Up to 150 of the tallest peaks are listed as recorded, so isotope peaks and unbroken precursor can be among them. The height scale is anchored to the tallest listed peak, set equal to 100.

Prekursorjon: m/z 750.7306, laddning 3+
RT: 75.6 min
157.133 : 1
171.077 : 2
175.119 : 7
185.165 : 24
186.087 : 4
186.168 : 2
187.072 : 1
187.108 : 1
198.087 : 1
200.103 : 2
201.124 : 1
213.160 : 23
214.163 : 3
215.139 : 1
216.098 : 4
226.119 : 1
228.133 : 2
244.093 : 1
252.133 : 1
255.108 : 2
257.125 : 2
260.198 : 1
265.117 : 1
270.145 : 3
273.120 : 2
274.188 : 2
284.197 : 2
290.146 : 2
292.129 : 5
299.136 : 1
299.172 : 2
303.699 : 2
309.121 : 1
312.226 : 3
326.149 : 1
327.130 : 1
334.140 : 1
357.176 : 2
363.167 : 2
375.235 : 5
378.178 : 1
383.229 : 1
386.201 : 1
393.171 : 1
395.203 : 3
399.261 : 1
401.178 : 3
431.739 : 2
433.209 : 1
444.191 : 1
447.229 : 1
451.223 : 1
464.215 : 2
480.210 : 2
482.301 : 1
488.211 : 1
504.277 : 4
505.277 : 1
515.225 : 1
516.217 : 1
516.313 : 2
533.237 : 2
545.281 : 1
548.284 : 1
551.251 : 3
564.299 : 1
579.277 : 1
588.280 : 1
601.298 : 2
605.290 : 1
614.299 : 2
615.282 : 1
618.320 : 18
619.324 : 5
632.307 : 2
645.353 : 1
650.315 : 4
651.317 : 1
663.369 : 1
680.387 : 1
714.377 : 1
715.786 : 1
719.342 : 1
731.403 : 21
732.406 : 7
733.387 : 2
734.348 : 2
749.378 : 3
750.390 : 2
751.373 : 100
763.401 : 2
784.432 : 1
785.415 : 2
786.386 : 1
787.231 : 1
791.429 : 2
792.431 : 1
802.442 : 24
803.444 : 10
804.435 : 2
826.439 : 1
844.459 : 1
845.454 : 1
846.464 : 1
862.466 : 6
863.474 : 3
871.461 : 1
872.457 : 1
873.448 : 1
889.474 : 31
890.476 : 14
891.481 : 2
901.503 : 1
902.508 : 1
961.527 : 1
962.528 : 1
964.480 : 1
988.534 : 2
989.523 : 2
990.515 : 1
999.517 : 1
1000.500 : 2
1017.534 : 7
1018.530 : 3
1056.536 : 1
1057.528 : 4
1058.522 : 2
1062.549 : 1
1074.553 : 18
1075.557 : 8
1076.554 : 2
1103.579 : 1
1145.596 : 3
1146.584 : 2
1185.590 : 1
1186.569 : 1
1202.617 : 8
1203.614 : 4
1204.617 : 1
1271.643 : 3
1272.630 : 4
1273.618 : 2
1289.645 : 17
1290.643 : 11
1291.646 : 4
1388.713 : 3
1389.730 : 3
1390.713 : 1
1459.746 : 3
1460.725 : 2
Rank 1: VIVSTYQAVSGAGQSAINETVR
Chance of being right: 0.99
Other possibilities: none close
Formula: C96H160N28O34; Mass error: +2.1 ppm; Explained intensity: 65%; Bonds covered: 19 of 21; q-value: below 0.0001; Source protein: Aspartate-semialdehyde dehydrogenase (asd, P10539); Residues: 149-170; Order not shown by the fragments: V1-I2, T5-Y6
Fragment annotation:
175.119 → y1
274.188 → y2
375.235 → y3
504.277 → y4
618.320 → y5
731.403 → y6
802.442 → y7
889.474 → y8
1017.534 → y9
1074.553 → y10
1145.596 → y11
1202.617 → y12
1289.645 → y13
1388.713 → y14
1459.746 → y15
213.160 → b2
312.226 → b3
399.261 → b4
663.369 → b6
791.429 → b7
862.466 → b8
961.527 → b9
601.298 → y5-17
714.377 → y6-17
784.432 → y7-18
785.415 → y7-17
871.461 → y8-18
999.517 → y9-18
1000.500 → y9-17
1056.536 → y10-18
1057.528 → y10-17
564.299 → y11-18^2
1185.590 → y12-17
1271.643 → y13-18
482.301 → b5-18
844.459 → b8-18
185.165 → a2
186.087 → GQ internal
187.108 → VS internal
198.087 → QS-18 internal
200.103 → QA internal
201.124 → TV internal
216.098 → QS internal
228.133 → IN internal
244.093 → NE internal
255.108 → GQS-18 internal
257.125 → AGQ internal
265.117 → TY internal
273.120 → GQS internal
292.129 → YQ internal
299.172 → QAV internal
357.176 → INE internal
363.167 → YQA internal
386.201 → QAVS internal
464.215 → TYQA internal
480.210 → STYQ internal
186.168 → a2 isotope
214.163 → b2 isotope
505.277 → y4 isotope
619.324 → y5 isotope
732.406 → y6 isotope
792.431 → b7 isotope
803.444 → y7 isotope
863.474 → b8 isotope
872.457 → y8-18 isotope
890.476 → y8 isotope
891.481 → y8 2nd isotope
962.528 → b9 isotope
1018.530 → y9 isotope
1058.522 → y10-17 isotope
1075.557 → y10 isotope
1076.554 → y10 2nd isotope
1203.614 → y12 isotope
1204.617 → y12 2nd isotope
1290.643 → y13 isotope
1291.646 → y13 2nd isotope

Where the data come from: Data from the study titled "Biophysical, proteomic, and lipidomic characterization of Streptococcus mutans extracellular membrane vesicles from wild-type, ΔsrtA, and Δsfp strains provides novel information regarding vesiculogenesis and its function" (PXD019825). This sample is of Streptococcus mutans serotype C origin. Recorded for this sample: material: cytoplasmic membrane; medium: Terleckyj defined medium; genotype: srtA deletion. enzyme=trypsin. Data were collected on Q Exactive HF.